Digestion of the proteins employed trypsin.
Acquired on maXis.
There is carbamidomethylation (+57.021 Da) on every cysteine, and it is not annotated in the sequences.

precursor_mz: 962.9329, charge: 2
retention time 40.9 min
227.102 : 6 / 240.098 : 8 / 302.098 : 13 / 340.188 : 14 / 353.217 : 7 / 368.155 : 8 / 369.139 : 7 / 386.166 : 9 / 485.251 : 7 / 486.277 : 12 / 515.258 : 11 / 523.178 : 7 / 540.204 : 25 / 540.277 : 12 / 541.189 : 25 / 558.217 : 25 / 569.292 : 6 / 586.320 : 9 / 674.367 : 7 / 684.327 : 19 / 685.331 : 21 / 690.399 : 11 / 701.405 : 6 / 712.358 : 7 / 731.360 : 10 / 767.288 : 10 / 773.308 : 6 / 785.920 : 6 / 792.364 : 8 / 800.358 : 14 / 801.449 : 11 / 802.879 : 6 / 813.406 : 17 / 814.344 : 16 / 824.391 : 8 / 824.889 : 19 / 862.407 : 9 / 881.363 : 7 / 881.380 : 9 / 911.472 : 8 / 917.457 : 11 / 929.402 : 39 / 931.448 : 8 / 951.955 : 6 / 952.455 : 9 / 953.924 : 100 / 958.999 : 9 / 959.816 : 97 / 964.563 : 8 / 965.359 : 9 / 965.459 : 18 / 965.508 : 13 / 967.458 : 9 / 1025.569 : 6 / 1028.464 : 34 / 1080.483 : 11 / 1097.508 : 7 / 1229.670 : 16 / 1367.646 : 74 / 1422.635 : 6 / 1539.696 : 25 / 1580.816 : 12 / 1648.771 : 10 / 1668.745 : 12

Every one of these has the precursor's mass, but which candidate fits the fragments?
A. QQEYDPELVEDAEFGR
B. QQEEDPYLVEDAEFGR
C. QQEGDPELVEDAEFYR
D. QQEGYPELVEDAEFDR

The answer is QQEGDPELVEDAEFYR, option C. Count of matched b and y ions: 3 for A, 3 for B, 11 for C and 4 for D.

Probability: 99%
Ion assignments: 485.251 y3 | 685.331 y5 | 800.358 y6 | 929.402 y7 | 1028.464 y8 | 1367.646 y11 | 684.327 y11++ | 1539.696 y13 | 1668.745 y14 | 386.166 b3 | 558.217 b5 | 240.098 b2-NH3 | 368.155 b3-H2O | 369.139 b3-NH3 | 540.204 b5-H2O | 541.189 b5-NH3 | 767.288 b7-NH3 | 953.924 prec-H2O++ | 227.102 int(PE) | 302.098 int(EGD) | 340.188 int(PEL)